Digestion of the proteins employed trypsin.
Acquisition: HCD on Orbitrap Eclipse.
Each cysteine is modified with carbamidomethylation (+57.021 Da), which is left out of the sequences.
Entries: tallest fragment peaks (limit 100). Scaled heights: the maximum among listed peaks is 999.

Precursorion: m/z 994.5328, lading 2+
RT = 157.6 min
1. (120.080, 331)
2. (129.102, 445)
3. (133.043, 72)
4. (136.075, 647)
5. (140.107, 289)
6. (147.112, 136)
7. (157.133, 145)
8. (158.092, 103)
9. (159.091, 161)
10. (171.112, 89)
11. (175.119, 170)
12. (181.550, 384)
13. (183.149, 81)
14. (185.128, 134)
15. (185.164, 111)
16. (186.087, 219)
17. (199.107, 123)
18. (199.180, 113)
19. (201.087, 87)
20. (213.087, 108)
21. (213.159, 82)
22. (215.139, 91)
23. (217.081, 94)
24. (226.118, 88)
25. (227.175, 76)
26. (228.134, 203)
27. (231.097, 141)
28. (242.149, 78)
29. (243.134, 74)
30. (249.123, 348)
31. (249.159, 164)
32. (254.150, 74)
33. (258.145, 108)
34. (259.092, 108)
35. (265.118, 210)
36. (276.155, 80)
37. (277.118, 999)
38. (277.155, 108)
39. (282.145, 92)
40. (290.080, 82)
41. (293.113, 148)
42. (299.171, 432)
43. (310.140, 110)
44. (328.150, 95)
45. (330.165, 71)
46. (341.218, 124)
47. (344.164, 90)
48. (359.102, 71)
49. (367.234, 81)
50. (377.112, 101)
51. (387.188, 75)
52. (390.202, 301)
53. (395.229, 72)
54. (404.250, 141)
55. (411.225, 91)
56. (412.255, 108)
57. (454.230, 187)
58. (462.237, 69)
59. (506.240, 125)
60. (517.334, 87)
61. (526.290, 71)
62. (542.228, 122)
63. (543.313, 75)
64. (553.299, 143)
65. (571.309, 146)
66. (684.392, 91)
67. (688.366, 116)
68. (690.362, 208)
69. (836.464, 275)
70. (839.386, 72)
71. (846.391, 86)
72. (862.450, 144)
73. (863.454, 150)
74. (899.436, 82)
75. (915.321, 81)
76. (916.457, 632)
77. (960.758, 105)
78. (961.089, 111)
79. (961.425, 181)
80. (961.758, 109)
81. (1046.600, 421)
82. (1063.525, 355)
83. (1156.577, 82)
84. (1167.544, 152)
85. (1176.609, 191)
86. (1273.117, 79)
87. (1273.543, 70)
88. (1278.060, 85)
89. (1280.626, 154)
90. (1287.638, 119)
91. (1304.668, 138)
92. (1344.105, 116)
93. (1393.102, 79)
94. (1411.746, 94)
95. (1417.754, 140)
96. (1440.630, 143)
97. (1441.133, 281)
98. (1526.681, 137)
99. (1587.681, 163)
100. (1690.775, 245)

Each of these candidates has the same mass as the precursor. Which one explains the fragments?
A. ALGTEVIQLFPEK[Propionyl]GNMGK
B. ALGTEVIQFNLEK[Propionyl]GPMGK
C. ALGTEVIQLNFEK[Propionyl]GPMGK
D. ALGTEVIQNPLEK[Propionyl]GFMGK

A
Tally of matched b and y ions: 12 for A, 8 for B, 9 for C and 8 for D.

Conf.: highly likely
Peak annotations:
* 120.08 = F immonium
* 129.10 = y1-H2O
* 147.11 = y1
* 157.13 = a2
* 185.13 = b2
* 242.15 = b3
* 330.17 = internal TEV
* 341.22 = internal VIQ
* 387.19 = internal GTEV
* 411.23 = internal PEK[Propionyl]
* 454.23 = b5-H2O
* 506.24 = y5
* 543.31 = a6
* 553.30 = b6-H2O
* 571.31 = b6
* 684.39 = b7
* 690.36 = y6
* 899.44 = y8-NH3
* 916.46 = y8
* 1063.53 = y9
* 1176.61 = y10
* 1287.64 = y11-NH3
* 1304.67 = y11
* 1417.75 = y12